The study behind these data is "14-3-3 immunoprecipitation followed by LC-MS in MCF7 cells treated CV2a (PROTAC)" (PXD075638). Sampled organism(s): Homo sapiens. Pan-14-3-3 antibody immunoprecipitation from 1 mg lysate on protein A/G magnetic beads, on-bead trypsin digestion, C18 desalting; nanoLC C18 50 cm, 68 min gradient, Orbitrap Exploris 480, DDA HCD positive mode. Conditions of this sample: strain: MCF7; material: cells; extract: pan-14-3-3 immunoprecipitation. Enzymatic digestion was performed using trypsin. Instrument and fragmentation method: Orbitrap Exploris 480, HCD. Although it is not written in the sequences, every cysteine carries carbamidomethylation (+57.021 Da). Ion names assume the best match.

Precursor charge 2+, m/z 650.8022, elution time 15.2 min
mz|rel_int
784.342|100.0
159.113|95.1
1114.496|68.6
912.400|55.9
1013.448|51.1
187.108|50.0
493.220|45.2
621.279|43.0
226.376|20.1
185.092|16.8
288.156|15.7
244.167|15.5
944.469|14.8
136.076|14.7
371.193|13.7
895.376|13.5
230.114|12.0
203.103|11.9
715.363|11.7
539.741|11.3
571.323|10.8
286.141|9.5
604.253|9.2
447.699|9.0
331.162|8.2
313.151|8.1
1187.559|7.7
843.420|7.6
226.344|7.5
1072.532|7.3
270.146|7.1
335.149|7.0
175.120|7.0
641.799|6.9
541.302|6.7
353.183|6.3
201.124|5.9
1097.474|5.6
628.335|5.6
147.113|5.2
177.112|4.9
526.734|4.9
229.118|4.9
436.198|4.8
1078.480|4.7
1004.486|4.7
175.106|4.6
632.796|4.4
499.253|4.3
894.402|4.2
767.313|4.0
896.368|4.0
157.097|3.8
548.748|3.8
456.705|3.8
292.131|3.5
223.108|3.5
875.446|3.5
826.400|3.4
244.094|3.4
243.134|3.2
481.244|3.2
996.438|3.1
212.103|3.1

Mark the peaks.
784.342 is y6, 159.113 is a2, 1114.496 is y9, 912.400 is y7, 1013.448 is y8, 187.108 is b2, 493.220 is y4, 621.279 is y5, 185.092 is internal-TT-H2O, 288.156 is b3, 136.076 is imm. Y, 371.193 is b4-H2O, 895.376 is y7-NH3, 230.114 is internal-TQ, 203.103 is internal-TT, 604.253 is y5-NH3, 447.699 is y7-H2O++, 331.162 is internal-TTQ, 313.151 is internal-TTQ-H2O, 270.146 is b3-H2O, 335.149 is y2, 175.120 is y1, 641.799 is p-H2O++, 201.124 is internal-VT, 1097.474 is y9-NH3, 436.198 is y3, 175.106 is internal-TT-CO, 499.253 is b5-H2O, 767.313 is y6-NH3, 548.748 is y9-H2O++, 456.705 is y7++, 292.131 is internal-QY, 212.103 is internal-TQ-H2O

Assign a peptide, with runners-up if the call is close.
SVTTQYQGTCR
ID confidence: 0.99